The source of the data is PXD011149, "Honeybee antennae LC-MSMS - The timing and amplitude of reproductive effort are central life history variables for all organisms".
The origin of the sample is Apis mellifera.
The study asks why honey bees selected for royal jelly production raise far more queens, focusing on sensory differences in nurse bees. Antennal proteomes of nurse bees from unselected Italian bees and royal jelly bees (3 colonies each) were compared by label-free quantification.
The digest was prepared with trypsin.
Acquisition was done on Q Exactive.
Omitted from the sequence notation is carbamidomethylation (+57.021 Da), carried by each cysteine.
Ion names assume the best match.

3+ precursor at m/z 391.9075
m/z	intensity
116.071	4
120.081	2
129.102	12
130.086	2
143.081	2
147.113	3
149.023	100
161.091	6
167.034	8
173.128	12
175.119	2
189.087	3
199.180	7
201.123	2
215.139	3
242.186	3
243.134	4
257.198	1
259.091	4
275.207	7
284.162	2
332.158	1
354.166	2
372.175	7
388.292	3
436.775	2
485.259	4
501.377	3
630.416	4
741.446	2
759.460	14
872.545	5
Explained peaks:
m/z 147.113: y1 +K
m/z 275.207: y2 +K
m/z 388.292: y3 +I
m/z 501.377: y4 +L
m/z 630.416: y5 +E
m/z 759.460: y6 +E
m/z 872.545: y7 +I
m/z 436.775: y7(2+)
m/z 189.087: b2 +TS
m/z 129.102: y1-18
m/z 130.086: y1-17
m/z 257.198: y2-18
m/z 741.446: y6-18
m/z 284.162: b3-18
m/z 161.091: a2
m/z 354.166: int. IEE-18
m/z 372.175: int. IEE
m/z 485.259: int. LIEE
First choice: TSLIEELIKK
How sure: 99%
Other contenders: nothing close
Calculated mass: 1172.7016 Da
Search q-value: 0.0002
Source protein: GTP cyclohydrolase 1 (LOC552075, A0A7M7RCS3)
Residues: 401-410